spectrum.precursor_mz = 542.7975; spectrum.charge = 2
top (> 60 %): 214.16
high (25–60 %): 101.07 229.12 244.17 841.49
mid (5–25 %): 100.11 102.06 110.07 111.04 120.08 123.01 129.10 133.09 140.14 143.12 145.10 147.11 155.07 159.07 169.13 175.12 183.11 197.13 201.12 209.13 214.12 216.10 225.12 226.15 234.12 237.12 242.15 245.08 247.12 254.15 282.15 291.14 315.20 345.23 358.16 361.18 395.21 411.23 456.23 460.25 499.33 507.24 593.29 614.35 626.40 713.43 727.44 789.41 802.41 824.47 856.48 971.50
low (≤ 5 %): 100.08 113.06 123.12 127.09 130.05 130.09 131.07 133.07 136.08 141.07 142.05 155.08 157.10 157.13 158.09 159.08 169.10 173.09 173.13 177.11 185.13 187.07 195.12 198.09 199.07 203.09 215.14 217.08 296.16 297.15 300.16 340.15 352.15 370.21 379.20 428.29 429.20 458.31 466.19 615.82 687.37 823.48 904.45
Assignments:
102.06 → imm. E
129.10 → y1-H2O
130.09 → y1-NH3
147.11 → y1
201.12 → a2
226.15 → y2-H2O
229.12 → b2
244.17 → y2
315.20 → y3
340.15 → b3-H2O
358.16 → b3
428.29 → y4
499.33 → y5
614.35 → y6
727.44 → y7
856.48 → y8
971.50 → y9
Proposed peptide: IDELDAIAPK
Est. probability: 99%
Modified residues: none
Precursor mass error: -0.7 ppm
Bonds covered: 9 of 9
Termini: one end was not made by the enzyme
Order not shown by the fragments: none

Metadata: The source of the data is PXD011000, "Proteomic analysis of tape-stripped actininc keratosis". The sample material stems from Homo sapiens. Experimental condition: material: skin stratum corneum (tape strip); clinical group: actinic keratosis lesion. Digestion was done with trypsin. Tandem mass spectra were obtained on Q Exactive by means of HCD fragmentation.